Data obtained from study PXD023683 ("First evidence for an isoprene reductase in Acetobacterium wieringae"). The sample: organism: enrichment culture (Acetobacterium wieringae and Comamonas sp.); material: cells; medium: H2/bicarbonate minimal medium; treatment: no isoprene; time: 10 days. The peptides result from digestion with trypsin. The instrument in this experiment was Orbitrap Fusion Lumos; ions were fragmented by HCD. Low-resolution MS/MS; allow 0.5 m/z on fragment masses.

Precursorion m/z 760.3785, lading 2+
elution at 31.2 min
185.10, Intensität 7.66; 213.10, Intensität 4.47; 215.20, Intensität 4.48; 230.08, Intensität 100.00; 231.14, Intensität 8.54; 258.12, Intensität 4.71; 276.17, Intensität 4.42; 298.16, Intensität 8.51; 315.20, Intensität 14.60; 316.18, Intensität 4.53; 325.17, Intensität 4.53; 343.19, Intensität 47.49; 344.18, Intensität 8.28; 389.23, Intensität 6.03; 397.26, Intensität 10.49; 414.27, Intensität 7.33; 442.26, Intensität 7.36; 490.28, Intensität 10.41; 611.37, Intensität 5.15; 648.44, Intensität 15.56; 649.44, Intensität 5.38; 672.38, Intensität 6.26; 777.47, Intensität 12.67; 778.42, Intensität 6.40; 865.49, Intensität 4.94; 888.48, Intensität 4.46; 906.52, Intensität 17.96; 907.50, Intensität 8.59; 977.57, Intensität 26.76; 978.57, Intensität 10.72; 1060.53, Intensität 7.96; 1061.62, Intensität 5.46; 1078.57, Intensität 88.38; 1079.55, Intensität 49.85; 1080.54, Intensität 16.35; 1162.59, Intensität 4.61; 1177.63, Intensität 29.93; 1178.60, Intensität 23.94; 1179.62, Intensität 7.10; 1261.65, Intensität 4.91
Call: DNLVTAEEGTTLEK - 0.99
Modifications: none
Chemical formula: C63H106N16O27
Calculated mass: 1518.7413 Da
Mass error: +0.7 ppm
Order not shown by the fragments: D1-N2, G9-T10, E13-K14
Ion assignments:
230.08 b2
1078.57 y10
1079.55 y10 iso1
343.19 b3
1177.63 y11
977.57 y9
1178.60 y11 iso1
906.52 y8
648.44 y6
315.20 a3
777.47 y7
978.57 y9 iso1
490.28 y4
907.50 y8 iso1
1060.53 y10-18
442.26 b4
414.27 a4
778.42 y7 iso1
389.23 y3
649.44 y6 iso1
258.12 y2-18
325.17 b3-18
213.10 b2-17
888.48 y8-18
276.17 y2